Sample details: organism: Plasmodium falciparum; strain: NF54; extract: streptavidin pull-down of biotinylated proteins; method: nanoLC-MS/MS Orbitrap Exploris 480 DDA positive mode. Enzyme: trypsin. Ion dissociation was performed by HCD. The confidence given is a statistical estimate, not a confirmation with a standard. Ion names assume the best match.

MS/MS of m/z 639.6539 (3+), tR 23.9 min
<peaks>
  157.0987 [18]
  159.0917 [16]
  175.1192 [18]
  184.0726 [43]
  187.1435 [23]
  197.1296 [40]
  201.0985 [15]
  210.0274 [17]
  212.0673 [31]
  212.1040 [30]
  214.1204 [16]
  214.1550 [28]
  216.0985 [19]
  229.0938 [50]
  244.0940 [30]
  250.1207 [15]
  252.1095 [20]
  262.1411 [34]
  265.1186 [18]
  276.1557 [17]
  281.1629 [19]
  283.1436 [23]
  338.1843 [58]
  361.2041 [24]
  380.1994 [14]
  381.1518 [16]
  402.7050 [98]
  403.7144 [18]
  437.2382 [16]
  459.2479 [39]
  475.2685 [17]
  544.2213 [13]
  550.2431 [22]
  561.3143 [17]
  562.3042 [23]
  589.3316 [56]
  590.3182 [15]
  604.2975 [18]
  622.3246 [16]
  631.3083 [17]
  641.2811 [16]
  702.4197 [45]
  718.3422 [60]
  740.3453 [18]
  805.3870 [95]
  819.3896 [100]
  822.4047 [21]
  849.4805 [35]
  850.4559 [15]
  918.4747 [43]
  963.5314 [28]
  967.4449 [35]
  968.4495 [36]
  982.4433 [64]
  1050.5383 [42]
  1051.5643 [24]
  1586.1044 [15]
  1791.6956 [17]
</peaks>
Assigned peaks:
| m/z | ion |
|---|---|
| 262.14 | y2 |
| 361.20 | y3 |
| 604.30 | y5 |
| 718.34 | y6 |
| 819.39 | y7 |
| 982.44 | y8 |
| 822.40 | b7 |
| 561.31 | b5-H2O |
| 562.30 | b5-NH3 |
| 281.16 | b5-H2O^2 |
| 338.18 | b6-H2O^2 |
| 805.39 | b7-NH3 |
| 402.71 | b7-H2O^2 |
| 918.47 | b8-NH3 |
| 459.25 | b8-H2O^2 |
| 214.16 | a2 |
| 214.12 | int(NV) |
| 216.10 | int(TN) |
| 244.09 | int(NE) |
| 252.11 | int(HN) |
| 265.12 | int(YT) |
| 381.15 | int(HNE) |
Assignment: QLSIHNELYTNENVDK
Assignment confidence: fairly high
Calculated mass: 1915.9276 Da
Mass error: +6.4 ppm
Share of listed intensity explained: 49%
Bond coverage: 7 of 15
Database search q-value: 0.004
Precursor neutral mass: 1915.940 Da
Stretches of unproven order: Q1-E7, E12-N13, D15-K16